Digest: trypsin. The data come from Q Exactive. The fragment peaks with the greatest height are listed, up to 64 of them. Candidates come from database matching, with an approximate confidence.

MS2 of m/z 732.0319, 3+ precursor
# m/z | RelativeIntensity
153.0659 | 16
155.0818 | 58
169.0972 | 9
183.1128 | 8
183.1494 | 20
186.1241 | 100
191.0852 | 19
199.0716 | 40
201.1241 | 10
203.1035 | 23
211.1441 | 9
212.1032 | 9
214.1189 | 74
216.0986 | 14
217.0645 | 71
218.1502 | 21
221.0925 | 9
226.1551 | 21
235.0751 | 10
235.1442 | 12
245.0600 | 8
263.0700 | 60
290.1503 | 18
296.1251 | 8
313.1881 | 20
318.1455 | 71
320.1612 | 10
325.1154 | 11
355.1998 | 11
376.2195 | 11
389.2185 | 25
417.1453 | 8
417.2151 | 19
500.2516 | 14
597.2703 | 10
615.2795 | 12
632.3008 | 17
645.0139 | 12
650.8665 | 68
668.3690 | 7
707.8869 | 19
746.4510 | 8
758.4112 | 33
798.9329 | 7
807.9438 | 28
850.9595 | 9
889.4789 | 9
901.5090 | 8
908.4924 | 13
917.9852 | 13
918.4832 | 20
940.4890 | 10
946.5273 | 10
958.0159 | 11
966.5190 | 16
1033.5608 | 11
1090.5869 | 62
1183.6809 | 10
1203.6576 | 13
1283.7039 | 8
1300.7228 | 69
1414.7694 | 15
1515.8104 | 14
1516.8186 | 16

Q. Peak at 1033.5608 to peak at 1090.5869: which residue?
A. For a gap of 57.0261, the match is glycine (G), with residue mass 57.0215.

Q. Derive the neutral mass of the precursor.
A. Neutral mass: 2193.074 Da; formula: (m/z − 1.00728) × 3.

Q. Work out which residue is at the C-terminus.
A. Lysine, symbol K.

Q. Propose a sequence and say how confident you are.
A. M[Oxidation]DPGYVTNPIGSAERTLGTAK (confidence 99%)

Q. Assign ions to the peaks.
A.
| m/z | ion |
|---|---|
| 199.07 | b2-CH4SO |
| 201.12 | y2-NH3 |
| 216.10 | internal GSA |
| 218.15 | y2 |
| 235.08 | a2 |
| 245.06 | b2-H2O |
| 263.07 | b2 |
| 296.13 | b3-CH4SO |
| 318.15 | internal PGY |
| 320.16 | internal GYV |
| 355.20 | internal PIGS |
| 376.22 | y4 |
| 417.15 | b4 |
| 417.22 | internal PGYV |
| 615.28 | b6-CH4SO |
| 632.30 | internal PGYVTN |
| 650.87 | y13^2 |
| 707.89 | y14^2 |
| 746.45 | y7 |
| 758.41 | y15^2 |
| 798.93 | y16-H2O^2 |
| 807.94 | y16^2 |
| 889.48 | y17^2 |
| 917.99 | y18^2 |
| 918.48 | y18^2 M+1 |
| 946.53 | y9 |
| 966.52 | y19^2 |
| 1033.56 | y10 |
| 1090.59 | y11 |
| 1203.66 | y12 |
| 1283.70 | y13-NH3 |
| 1300.72 | y13 |
| 1414.77 | y14 |
| 1515.81 | y15 |
| 1516.82 | y15 M+1 |

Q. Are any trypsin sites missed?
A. The count is 1, after R15.

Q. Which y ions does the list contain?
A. y2, y4, y7, y9, y10, y11, y12, y13, y14, y15, y16, y17, y18 and y19.

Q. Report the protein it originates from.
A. Uncharacterized protein (NITMOv2_2883, A0A0K2GEK4), residues 165 to 185.

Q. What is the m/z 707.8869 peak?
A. The annotation at m/z 707.8869 is y14^2, which stands for the last 14 residues (NPIGSAERTLGTAK), charge 2+.